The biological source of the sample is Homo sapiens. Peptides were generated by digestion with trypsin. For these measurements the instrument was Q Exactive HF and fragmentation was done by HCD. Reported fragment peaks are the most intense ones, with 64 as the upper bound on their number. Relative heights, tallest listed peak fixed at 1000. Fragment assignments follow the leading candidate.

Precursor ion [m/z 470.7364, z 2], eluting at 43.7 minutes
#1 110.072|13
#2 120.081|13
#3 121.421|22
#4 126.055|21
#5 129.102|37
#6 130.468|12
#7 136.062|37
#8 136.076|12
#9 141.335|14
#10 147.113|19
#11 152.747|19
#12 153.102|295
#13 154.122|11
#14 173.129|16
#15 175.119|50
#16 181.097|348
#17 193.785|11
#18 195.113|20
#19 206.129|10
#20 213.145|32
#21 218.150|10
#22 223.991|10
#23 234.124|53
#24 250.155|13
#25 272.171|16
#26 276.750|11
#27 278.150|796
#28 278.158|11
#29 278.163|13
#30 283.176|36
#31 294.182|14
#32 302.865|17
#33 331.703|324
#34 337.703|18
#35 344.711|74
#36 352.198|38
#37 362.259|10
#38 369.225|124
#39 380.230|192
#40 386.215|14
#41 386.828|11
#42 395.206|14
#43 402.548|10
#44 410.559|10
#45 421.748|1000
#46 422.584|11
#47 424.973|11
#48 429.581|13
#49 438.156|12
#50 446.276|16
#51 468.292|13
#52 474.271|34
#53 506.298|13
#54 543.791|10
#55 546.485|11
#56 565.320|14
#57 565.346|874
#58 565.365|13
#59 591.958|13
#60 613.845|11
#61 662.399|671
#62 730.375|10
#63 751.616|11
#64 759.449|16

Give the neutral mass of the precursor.
Neutral mass = 2 × (m/z − 1.00728) = 939.458 Da.

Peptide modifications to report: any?
Yes, the peptide carries phosphorylation on T1.

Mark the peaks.
175.119 y1, 272.171 y2, 369.225 y3, 468.292 y4, 565.346 y5, 283.176 y5++, 662.399 y6, 331.703 y6++, 759.449 y7, 380.230 y7++, 352.198 y3-NH3, 181.097 b2-H3PO4, 278.150 b3-H3PO4, 474.271 b5-H3PO4, 421.748 precursor-H3PO4++, 195.113 PP internal, 294.182 PPV internal

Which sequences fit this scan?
{"T(ph)PPPVPPR": "secure, 99%"}

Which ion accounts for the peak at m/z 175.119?
That's y1 at m/z 175.119, in other words the last residue (R), charge 1+.

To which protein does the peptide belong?
Disks large-associated protein 1 (DLGAP1, O14490), residues 541 to 548 (other genes whose proteins hold it: 2).

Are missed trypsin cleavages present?
No missed cleavages.

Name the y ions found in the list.
y1, y2, y3, y4, y5, y6 and y7.